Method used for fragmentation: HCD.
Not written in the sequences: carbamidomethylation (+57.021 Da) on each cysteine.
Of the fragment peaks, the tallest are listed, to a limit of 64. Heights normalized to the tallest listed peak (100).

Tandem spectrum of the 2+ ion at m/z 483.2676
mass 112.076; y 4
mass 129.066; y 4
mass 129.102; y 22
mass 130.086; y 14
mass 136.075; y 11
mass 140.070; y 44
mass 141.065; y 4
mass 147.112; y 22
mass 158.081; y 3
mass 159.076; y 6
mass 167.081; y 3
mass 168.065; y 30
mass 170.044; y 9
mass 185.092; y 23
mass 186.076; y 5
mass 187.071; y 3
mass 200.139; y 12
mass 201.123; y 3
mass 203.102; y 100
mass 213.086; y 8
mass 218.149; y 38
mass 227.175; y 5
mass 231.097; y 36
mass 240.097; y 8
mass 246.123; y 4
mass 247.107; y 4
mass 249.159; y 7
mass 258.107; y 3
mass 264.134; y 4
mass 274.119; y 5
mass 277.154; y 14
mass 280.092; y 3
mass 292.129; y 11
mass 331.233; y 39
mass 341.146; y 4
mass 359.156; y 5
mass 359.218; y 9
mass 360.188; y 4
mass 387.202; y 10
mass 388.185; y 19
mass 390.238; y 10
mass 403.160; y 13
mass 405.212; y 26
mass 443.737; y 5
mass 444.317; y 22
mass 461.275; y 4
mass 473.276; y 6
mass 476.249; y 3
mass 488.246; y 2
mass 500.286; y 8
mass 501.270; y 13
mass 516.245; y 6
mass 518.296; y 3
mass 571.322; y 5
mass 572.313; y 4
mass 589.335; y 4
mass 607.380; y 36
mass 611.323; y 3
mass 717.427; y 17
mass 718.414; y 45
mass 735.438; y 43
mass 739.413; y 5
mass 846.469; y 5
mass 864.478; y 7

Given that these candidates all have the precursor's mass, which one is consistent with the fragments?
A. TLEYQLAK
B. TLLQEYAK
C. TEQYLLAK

C, i.e. TEQYLLAK.

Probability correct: 99%
Peaks accounted for: 129.102 y1-H2O, 130.086 y1-NH3, 136.075 imm. Y, 147.112 y1, 200.139 y2-H2O, 201.123 y2-NH3, 203.102 a2, 213.086 b2-H2O, 218.149 y2, 227.175 internal LL, 231.097 b2, 240.097 internal EQ-H2O, 249.159 internal YL-CO, 258.107 internal EQ, 264.134 internal QY-CO, 277.154 internal YL, 292.129 internal QY, 331.233 y3, 341.146 b3-H2O, 359.156 b3, 390.238 internal YLL, 405.212 internal QYL, 444.317 y4, 461.275 internal YLLA, 518.296 internal QYLL, 607.380 y5, 718.414 y6-NH3, 735.438 y6, 846.469 y7-H2O, 864.478 y7